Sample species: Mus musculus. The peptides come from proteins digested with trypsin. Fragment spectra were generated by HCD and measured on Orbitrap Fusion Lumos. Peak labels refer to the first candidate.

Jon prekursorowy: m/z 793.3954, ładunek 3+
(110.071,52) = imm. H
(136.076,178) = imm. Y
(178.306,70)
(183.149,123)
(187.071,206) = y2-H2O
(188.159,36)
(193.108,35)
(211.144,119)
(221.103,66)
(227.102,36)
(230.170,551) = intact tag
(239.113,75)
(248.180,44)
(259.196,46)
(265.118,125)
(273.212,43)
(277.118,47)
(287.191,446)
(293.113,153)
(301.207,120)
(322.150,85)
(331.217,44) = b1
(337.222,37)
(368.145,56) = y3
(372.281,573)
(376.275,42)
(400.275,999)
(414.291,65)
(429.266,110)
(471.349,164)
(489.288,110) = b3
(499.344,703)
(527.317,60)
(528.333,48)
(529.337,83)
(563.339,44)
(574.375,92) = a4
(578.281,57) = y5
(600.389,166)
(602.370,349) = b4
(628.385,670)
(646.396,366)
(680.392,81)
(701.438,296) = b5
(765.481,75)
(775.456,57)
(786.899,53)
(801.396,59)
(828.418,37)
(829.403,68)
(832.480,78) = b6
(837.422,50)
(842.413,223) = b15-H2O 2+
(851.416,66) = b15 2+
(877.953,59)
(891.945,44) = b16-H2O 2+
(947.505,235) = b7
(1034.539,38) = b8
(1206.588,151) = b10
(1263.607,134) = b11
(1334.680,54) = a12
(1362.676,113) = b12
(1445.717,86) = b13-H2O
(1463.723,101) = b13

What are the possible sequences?
[TMT6plex]-TTGIVMDSGDGVTHTVPIYEG (prob. 99%)

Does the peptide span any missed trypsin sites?
No missed cleavages.